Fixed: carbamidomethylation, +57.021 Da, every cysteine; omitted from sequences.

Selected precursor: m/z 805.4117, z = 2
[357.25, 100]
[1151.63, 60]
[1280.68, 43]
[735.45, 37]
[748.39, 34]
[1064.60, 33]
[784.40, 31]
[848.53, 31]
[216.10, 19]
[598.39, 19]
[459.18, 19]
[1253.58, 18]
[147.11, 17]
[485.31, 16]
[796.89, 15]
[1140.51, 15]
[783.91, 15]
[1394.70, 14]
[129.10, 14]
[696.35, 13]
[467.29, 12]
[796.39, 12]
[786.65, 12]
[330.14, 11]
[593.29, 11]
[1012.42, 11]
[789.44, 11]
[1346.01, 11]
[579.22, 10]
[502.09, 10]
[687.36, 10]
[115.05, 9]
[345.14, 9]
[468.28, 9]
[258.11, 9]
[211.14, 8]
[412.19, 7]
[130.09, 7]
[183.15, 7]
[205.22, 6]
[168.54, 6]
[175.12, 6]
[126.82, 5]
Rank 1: [Carbamyl]-ASQESTDIHLQPLK 0.99
Elemental formula: C68H112N20O25; Theoretical neutral mass: 1608.8107 Da; From protein: Zinc finger protein 397 (ZNF397, Q8NF99)
Peak assignments: 115.05 b(1) | 129.10 y(1)-H2O | 130.09 y(1)-NH3 | 147.11 y(1) | 183.15 PL-CO internal | 211.14 PL internal | 216.10 SQ internal | 258.11 QE internal | 330.14 b(3) | 345.14 SQE internal | 357.25 y(3) | 459.18 b(4) | 467.29 y(4)-H2O | 468.28 y(4)-NH3 | 485.31 y(4) | 598.39 y(5) | 696.35 y(12)-NH3++ | 735.45 y(6) | 748.39 y(13)++ | 796.39 prec-H2O++ | 796.89 prec-NH3++ | 848.53 y(7) | 1012.42 b(9) | 1064.60 y(9) | 1151.63 y(10) | 1253.58 b(11) | 1280.68 y(11)

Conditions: Organism: Homo sapiens. The protease used was trypsin. Fragmentation was carried out by HCD.